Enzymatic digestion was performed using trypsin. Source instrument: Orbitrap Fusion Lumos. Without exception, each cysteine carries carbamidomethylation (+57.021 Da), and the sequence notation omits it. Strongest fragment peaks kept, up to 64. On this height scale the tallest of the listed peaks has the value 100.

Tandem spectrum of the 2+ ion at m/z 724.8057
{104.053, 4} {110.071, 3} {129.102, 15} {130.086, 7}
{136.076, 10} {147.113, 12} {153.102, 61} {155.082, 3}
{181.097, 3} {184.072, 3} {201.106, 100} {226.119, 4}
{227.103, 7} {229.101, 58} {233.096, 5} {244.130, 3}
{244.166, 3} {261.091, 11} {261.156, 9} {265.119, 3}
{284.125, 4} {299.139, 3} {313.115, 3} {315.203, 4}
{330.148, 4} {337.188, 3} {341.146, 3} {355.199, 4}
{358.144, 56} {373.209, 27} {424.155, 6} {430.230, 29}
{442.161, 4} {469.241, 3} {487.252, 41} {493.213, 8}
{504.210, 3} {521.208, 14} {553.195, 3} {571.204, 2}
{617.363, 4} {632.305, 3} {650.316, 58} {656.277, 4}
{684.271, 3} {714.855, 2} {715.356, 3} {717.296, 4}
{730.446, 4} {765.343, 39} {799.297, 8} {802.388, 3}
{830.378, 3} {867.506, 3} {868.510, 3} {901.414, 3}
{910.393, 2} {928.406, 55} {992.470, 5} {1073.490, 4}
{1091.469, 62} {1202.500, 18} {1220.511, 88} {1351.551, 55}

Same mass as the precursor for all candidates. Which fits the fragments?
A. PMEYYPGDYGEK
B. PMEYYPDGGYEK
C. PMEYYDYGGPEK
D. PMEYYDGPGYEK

C
Matched ions (b and y): 10 for A, 10 for B, 15 for C and 12 for D.

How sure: very strong
Ion assignments:
104.053 → Imm-M
129.102 → y1-H2O
130.086 → y1-NH3
136.076 → Imm-Y
147.113 → y1
155.082 → internal GP
201.106 → a2
227.103 → internal PE
229.101 → b2
233.096 → internal ME-CO
261.091 → internal ME
284.125 → internal GPE
330.148 → a3
341.146 → internal GGPE
355.199 → y3-H2O
358.144 → b3
373.209 → y3
424.155 → internal MEY
430.230 → y4
442.161 → internal YYD
469.241 → y5-H2O
487.252 → y5
493.213 → a4
521.208 → b4
571.204 → internal EYYD
632.305 → y6-H2O
650.316 → y6
656.277 → a5
684.271 → b5
765.343 → y7
799.297 → b6
910.393 → y8-H2O
928.406 → y8
1091.469 → y9
1202.500 → y10-H2O
1220.511 → y10
1351.551 → y11